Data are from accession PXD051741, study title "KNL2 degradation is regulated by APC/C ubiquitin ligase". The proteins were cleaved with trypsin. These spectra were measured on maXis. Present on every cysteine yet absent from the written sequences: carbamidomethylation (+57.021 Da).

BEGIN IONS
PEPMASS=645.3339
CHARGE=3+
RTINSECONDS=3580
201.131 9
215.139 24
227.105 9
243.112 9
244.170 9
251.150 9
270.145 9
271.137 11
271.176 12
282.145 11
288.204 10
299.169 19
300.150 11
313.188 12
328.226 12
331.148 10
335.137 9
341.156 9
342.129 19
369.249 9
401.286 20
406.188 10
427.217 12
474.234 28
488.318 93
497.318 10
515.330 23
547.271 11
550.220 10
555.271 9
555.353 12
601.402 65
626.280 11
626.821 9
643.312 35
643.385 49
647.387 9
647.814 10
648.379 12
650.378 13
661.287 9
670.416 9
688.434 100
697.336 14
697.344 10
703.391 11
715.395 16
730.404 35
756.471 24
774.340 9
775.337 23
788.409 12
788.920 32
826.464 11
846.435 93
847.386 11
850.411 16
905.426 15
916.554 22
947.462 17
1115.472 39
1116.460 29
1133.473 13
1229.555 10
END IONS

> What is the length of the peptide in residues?
The peptide has 16 residues.

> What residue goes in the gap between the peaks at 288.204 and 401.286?
Observed difference: 113.082. Matching residue: leucine or isoleucine (L/I). Residue mass: 113.084.

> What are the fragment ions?
288.20 = y2 +LR, 401.29 = y3 +L, 488.32 = y4 +S, 601.40 = y5 +L, 688.43 = y6 +S, 788.92 = y13++, 846.44 = y14++ +D, 1133.47 = b9, 271.18 = y2-NH3, 774.34 = b6-H2O, 1115.47 = b9-H2O, 215.14 = a2, 342.13 = internal PED

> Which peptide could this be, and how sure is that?
1. ELDDYRPEDISLSLLR (0.99)

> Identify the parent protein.
Pantothenate kinase 2 (PANK2, Q8L5Y9), residues 338 to 353; it is shared, with other genes numbering 1.